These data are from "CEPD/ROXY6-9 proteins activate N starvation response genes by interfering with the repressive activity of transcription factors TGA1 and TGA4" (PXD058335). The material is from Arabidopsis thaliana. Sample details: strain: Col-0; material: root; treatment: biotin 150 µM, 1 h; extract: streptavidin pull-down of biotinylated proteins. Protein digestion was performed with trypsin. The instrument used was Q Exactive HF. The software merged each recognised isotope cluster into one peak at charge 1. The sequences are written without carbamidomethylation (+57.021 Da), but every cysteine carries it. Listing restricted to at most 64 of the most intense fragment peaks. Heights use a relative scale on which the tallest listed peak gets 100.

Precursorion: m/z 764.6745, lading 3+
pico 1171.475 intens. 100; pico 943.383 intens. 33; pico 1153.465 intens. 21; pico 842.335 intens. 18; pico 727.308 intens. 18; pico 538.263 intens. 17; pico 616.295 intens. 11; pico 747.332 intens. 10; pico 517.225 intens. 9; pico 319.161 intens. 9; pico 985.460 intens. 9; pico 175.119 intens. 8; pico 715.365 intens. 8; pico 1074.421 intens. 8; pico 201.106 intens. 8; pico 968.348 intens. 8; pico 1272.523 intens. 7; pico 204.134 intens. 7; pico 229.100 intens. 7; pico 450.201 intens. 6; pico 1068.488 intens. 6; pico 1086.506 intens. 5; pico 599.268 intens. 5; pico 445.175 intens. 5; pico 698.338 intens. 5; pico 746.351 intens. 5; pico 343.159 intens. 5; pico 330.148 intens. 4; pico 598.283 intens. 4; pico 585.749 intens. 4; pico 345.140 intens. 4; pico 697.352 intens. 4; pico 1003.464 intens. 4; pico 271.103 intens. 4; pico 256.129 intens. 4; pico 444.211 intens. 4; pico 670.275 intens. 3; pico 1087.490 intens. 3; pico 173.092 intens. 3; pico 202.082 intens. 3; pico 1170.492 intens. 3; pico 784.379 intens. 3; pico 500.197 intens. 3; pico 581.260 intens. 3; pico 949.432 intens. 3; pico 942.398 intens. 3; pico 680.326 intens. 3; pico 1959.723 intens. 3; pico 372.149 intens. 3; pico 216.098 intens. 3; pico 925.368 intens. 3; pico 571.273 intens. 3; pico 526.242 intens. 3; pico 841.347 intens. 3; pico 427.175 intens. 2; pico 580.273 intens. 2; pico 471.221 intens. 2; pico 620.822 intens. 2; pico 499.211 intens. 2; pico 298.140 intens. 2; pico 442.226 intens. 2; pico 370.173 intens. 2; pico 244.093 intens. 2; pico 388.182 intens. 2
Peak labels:
204.134: y2
319.161: y3
173.092: b2
388.182: b4
517.225: b5
616.295: b6
715.365: b7
1003.464: b10
256.129: b3-H2O
370.173: b4-H2O
499.211: b5-H2O
500.197: b5-NH3
598.283: b6-H2O
599.268: b6-NH3
697.352: b7-H2O
698.338: b7-NH3
784.379: b8-H2O
985.460: b10-H2O
1086.506: b11-H2O
1087.490: b11-NH3
330.148: internal TPM
343.159: internal NEV
345.140: internal TNE
444.211: internal TNEV
Rank 1: ATTNEVVSNSTPMTNGGYM[+15.9949]N[+0.9840]GK with an M+2 precursor - 85%
Matched intensity: 26%
Precursor neutral mass: 2291.002 Da (M+2 peak)